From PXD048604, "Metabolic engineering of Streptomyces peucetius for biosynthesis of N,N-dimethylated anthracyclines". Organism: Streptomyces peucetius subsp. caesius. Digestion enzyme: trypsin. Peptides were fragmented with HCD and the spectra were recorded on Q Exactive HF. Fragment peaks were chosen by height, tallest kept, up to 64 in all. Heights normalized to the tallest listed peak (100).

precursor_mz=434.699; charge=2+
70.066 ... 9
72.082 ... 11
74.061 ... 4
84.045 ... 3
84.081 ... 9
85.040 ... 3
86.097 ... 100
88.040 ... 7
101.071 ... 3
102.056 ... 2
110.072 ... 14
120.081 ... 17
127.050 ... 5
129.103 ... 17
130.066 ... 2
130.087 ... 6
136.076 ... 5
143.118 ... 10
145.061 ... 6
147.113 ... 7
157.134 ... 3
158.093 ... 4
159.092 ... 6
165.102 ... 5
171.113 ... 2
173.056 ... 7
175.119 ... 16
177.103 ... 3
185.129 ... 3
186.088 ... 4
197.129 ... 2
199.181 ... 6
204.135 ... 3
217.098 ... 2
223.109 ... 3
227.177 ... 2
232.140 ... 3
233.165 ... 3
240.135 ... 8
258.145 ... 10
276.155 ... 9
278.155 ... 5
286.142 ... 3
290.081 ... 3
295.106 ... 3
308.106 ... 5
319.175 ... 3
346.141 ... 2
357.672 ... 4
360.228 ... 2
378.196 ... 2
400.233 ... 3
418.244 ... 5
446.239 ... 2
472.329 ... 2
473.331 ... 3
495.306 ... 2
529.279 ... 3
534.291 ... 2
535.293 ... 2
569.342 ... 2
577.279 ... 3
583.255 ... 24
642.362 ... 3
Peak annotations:
ion	m/z
Imm-L/I	86.097
y4	583.255
Imm-F	120.081
y1-H2O	129.103
a3	258.145
internal GL-CO	143.118
Imm-K-NH3	84.081
y2	276.155
a1	88.040
b2	173.056
y1	147.113
a2	145.061
y1-NH3	130.087
internal FC(+57.02)	308.106
internal C(+57.02)E	290.081
b3	286.142
Imm-E-H2O	84.045
Imm-E	102.056
internal GL	171.113
Suggested sequence: DGLFC(+57.02)EK [high]
Bonds covered: 4 of 6
Species: Streptomyces peucetius
Neutral mass: 867.383 Da
Order not fixed by the main ion series: D1-G2, F4-C5